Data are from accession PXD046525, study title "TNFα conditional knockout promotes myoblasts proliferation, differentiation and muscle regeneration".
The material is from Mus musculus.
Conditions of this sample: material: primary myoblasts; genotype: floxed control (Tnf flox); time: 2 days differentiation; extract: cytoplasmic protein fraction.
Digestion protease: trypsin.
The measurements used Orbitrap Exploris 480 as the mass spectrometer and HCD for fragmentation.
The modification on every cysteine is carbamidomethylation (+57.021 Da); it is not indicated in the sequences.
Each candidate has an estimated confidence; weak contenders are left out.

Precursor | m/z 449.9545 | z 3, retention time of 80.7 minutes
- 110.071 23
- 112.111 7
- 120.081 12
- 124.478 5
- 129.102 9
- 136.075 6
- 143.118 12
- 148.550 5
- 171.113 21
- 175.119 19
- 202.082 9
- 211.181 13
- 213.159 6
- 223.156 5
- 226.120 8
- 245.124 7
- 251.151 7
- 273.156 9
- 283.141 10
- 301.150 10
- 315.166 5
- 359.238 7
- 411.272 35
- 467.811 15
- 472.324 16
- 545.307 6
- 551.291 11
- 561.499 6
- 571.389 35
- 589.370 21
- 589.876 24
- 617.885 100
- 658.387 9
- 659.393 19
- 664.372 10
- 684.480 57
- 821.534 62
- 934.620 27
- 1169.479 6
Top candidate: LGGSVLHLVLALR [99%]
Theoretical neutral mass: 1346.8398 Da
Mass error: +1.4 ppm
Explained intensity: 78%
Cleavages seen: 10 of 12
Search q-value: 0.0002
Protein: Ubiquitin-like protein NEDD8 (Nedd8, P29595)
Neutral mass: 1346.842 Da
Termini: one end was not made by the enzyme
Order taken from the database: G3-S4, A11-L12
Peaks accounted for: 175.119: y1; 359.238: y3; 472.324: y4; 571.389: y5; 684.480: y6; 821.534: y7; 411.272: y7^2+; 934.620: y8; 467.811: y8^2+; 589.370: y11^2+; 617.885: y12^2+; 171.113: b2; 315.166: b4; 664.372: b7; 143.118: a2; 202.082: GGS internal; 213.159: VL internal; 223.156: LH-28 internal; 251.151: LH internal; 301.150: GGSV internal; 110.071: H immonium; 589.876: y11^2+ 13C